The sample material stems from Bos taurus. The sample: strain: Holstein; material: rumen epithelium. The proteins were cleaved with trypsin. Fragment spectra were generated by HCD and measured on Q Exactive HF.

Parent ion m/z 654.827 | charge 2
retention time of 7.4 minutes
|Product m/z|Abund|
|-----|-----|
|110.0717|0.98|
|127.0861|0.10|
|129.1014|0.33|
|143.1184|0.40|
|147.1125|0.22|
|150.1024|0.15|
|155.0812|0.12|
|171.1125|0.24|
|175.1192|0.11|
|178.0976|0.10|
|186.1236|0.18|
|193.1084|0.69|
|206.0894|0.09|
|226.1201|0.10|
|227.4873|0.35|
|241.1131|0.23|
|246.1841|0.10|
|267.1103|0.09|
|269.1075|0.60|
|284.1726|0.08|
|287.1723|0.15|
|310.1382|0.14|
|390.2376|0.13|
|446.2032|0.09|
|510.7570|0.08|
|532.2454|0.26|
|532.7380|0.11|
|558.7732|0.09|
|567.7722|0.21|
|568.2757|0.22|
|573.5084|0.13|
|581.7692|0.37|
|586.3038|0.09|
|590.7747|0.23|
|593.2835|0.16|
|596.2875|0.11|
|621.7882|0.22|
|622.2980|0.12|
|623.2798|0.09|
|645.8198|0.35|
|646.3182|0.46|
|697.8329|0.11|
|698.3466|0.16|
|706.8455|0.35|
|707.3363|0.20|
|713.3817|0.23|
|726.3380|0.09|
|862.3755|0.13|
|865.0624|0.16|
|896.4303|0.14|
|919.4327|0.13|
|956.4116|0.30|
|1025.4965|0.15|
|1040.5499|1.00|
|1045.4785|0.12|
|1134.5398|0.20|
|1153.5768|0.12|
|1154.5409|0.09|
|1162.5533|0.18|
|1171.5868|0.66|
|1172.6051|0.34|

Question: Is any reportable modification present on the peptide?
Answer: No modification to report.

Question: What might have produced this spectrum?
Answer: HMGNRPPEGSVK, 98%

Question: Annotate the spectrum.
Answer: 110.0717 = imm H; 129.1014 = y1-H2O; 147.1125 = y1; 241.1131 = a2; 246.1841 = y2; 269.1075 = b2; 390.2376 = y4; 532.2454 = b10(2+); 581.7692 = b11(2+); 586.3038 = y11(2+); 645.8198 = precursor-H2O(2+); 646.3182 = precursor-NH3(2+); 713.3817 = y7; 919.4327 = b8; 1040.5499 = y10; 1045.4785 = b10-H2O; 1153.5768 = y11-H2O; 1154.5409 = y11-NH3; 1162.5533 = b11; 1171.5868 = y11

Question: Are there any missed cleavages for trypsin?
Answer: The peptide contains none.

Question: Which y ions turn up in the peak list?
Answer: y1, y2, y4, y7, y10 and y11.

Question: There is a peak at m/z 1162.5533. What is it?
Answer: m/z 1162.5533 = b11; the first 11 residues (HMGNRPPEGSV), charge 1+.

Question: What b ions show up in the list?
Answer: b2, b8, b10 and b11.